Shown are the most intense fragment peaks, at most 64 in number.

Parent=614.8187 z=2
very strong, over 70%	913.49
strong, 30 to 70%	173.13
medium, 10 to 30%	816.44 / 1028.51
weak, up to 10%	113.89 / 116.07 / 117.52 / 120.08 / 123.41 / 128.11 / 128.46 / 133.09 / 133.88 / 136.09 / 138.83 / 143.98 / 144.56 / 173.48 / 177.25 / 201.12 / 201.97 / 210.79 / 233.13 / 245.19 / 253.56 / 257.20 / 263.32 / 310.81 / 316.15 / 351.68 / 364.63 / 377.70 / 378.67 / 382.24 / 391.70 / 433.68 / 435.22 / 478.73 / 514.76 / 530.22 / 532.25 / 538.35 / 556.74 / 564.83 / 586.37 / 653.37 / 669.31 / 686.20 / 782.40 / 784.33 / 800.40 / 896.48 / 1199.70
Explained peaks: a2 173.13 | b2 201.12 | y2 245.19 | b3 316.15 | y3 382.24 | y8++ 514.76 | PYDR internal 532.25 | y4 538.35 | y5 653.37 | PYDRH internal 669.31 | PYDRHL internal 782.40 | y6 816.44 | y7 913.49 | y8 1028.51
Best hit: SLDPYDRHLL
Confidence: very strong
Chemical formula: C55H85N15O17
Intensity explained: 66%
Protein: RNA-binding protein 4 (RBM4, Q9BWF3)
Residues: 268-277
Neutral mass: 1227.623 Da

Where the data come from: Species of origin: Homo sapiens. The sample: run type: fraction series; strain: SK-N-MC expressing HLA-A*02:01; material: cells; health: Ewing sarcoma; treatment: untreated; extract: HLA class I peptides (bb7.2 immunoprecipitation); fraction: 10. Enzyme: none (no digestion step). Tandem mass spectra were obtained on Orbitrap Fusion.